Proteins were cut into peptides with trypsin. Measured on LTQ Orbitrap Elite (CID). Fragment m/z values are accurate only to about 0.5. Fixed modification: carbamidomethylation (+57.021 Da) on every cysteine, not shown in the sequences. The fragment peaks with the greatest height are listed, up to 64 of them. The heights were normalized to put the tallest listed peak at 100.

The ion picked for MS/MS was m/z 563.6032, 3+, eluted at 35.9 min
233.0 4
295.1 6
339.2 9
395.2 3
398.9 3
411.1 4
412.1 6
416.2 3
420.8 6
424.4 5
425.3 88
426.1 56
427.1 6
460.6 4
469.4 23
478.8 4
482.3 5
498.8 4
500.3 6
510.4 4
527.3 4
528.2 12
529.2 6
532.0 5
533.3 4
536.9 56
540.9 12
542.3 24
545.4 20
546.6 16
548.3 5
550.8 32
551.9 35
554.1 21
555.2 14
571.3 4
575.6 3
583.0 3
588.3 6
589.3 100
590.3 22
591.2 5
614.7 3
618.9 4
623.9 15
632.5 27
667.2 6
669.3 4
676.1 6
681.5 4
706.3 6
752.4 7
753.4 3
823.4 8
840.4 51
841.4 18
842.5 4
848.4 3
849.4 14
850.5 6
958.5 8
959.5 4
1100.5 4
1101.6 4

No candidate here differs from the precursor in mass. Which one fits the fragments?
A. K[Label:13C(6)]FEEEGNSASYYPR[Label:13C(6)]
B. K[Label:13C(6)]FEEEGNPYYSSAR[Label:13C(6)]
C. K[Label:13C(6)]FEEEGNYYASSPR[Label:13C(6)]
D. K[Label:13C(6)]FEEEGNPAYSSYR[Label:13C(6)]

It is B, K[Label:13C(6)]FEEEGNPYYSSAR[Label:13C(6)]. Matched b and y ions stand at 10 for A, 19 for B, 11 for C and 12 for D.

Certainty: 99%
Labelled peaks:
339.2  y_3
420.8  b_7 2+
425.3  y_7 2+
469.4  b_8 2+
482.3  y_8 2+
550.8  b_9 2+
589.3  y_5
590.3  y_5 isotope
632.5  b_10 2+
669.3  b_5
752.4  y_6
753.4  y_6 isotope
823.4  b_7-NH3
840.4  b_7
841.4  b_7 isotope
849.4  y_7
850.5  y_7 isotope
1100.5  b_9